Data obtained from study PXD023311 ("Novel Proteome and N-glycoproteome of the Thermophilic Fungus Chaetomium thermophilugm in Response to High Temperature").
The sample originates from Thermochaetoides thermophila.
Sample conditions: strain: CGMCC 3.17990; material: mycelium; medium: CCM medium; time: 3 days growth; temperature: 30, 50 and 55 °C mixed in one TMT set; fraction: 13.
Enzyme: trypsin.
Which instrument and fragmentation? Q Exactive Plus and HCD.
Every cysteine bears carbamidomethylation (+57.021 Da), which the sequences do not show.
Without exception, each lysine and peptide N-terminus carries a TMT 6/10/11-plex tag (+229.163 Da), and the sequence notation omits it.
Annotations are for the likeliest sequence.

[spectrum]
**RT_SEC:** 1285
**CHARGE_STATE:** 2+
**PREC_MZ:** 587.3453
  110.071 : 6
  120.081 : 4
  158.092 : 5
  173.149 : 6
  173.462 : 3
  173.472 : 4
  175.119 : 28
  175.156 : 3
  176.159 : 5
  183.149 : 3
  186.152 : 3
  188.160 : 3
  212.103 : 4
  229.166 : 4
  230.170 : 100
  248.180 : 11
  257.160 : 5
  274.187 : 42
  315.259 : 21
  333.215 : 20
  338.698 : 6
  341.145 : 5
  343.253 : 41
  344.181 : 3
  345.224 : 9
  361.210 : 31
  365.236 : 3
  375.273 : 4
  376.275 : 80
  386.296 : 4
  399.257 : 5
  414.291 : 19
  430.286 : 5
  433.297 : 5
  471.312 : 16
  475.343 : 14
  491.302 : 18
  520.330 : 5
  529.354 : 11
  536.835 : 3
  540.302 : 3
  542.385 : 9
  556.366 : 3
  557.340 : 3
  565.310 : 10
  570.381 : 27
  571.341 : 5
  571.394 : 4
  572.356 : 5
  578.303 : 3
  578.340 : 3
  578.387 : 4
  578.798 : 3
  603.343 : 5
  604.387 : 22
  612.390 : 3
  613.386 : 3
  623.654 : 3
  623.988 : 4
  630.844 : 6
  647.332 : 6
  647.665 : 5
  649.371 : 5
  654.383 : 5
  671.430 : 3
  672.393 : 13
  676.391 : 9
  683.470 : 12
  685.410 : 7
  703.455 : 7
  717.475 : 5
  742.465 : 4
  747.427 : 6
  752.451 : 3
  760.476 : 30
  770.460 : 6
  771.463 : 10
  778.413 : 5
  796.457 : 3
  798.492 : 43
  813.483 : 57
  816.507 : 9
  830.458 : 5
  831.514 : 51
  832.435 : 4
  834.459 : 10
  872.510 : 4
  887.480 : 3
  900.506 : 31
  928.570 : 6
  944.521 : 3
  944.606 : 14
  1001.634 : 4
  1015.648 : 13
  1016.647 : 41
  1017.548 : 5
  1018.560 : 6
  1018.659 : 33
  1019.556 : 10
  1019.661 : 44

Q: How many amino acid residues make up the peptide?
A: The peptide is 8 residues long.

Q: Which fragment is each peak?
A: 175.119 y1 +R, 274.187 y2 +V, 603.343 y5 +TVE, 813.483 y7 +PI, 361.210 b1 +M, 571.341 b3 +PI, 672.393 b4 +T, 771.463 b5 +V, 900.506 b6 +E, 158.092 y1-NH3, 257.160 y2-NH3, 796.457 y7-NH3, 654.383 b4-H2O, 333.215 a1, 872.510 a6, 578.340 prec-H2O(2+), 540.302 internal-PITVE, 230.170 cleaved tag

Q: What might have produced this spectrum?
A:
#1 MPITVEVR | confident
Likely co-fragmented peptide: LAGVIDK/2 at m/z 587.38, with 376.275 y1, 414.291 b2, 471.312 b3, 491.302 y2, 570.381 b4, 604.387 y3, 703.455 y4, 760.476 y5, 798.492 b6, 831.514 y6